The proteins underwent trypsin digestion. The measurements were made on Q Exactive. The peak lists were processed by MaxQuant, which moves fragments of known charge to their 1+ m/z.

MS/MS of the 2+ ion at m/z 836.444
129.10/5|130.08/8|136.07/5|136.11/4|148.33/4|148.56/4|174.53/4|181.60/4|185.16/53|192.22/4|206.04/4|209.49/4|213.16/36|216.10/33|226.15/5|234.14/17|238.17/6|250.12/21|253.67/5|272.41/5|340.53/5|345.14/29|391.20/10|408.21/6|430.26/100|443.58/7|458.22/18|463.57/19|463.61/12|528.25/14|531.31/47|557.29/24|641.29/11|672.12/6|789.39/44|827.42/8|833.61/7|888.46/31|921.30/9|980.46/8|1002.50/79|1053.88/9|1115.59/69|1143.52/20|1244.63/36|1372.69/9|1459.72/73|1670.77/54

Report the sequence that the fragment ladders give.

Precursor m/z 836.444, charge 2+, neutral mass 1670.873 Da.

From a start of water plus a proton (19.018), the y ions read from the C-terminal end:
y2 234.14: +215.12 = a gap consistent with K + S
y4 430.26: +196.12 = a gap consistent with P + V
y5 531.31: +101.05 = T
y7 789.39: +258.08 = a mass that would fit E + E
y8 888.46: +99.07 = V
y9 1002.50: +114.04 = N
y10 1115.59: +113.09 = L/I
y11 1244.63: +129.04 = E
y12 1372.69: +128.06 = Q
y13 1459.72: +87.03 = S
Step from the last y ion to MH+: 212.16 = a gap consistent with L/I + V

b fragments, read from the N-terminus, starting with one proton (1.007):
b2 213.16: +212.15 = a gap consistent with L/I + V
b ion 557.29: +344.13 = a gap, not read here

These singly charged ions give only part of the sequence: <gap 212.15>SQELNV<gap 258.08>T<gap 196.12><gap 215.12>. Read L as L or I.

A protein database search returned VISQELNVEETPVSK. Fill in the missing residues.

212.15 = VI (calculated 212.152)
258.08 = EE (calculated 258.085)
196.12 = PV (calculated 196.121)
215.12 = SK (calculated 215.127)
The whole peptide comes to 1670.873 Da, against 1670.873 measured.

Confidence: 99%
Peak annotations: y2 (234.14), y4 (430.26), y5 (531.31), y7 (789.39), y8 (888.46), y9 (1002.50), y10 (1115.59), y11 (1244.63), y12 (1372.69), y13 (1459.72), b2 (213.16), b5 (557.29), y1-H2O (129.10), y1-NH3 (130.08), a2 (185.16), internal SQ (216.10), internal SQE (345.14), internal ISQE (458.22)